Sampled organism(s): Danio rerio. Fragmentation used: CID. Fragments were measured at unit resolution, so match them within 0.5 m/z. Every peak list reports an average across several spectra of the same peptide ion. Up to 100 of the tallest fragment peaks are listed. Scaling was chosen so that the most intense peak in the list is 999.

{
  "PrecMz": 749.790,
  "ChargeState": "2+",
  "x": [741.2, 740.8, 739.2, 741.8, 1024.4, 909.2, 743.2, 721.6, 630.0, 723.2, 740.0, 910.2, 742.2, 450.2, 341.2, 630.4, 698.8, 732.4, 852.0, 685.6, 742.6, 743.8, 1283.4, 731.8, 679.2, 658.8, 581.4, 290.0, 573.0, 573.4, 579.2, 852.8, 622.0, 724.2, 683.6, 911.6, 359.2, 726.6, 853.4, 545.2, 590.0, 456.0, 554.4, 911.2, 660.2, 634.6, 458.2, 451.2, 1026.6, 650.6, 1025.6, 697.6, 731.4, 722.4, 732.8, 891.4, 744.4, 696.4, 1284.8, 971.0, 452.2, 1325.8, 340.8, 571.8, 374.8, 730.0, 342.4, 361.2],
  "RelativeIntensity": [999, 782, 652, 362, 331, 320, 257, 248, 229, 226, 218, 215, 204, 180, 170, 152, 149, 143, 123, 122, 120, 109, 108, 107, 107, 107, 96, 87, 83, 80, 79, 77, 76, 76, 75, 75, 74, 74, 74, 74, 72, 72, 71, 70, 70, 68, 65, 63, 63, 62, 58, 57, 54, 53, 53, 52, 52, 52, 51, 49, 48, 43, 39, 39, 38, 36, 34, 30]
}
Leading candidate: QSC[+57.0215]VDGLC[+57.0215]EC[+57.0215]DR
ID confidence: near certain
Alternative assignments: none found
Molecular formula: C55H91N19O24S3
Bonds covered: 8 of 11
Fragment annotation:
p-H2O++: 741.2
y5: 739.2
y8: 1024.4
y7: 909.2
b7-NH3: 743.2
y7 13C: 910.2
y3: 450.2
y11++: 685.6
y10: 1283.4
y2: 290.0
b5-NH3: 573.0
y4: 579.2
b3-NH3: 359.2
b5: 590.0
b4-NH3: 458.2
y3 13C: 451.2
y8 13C: 1025.6
y7-H2O: 891.4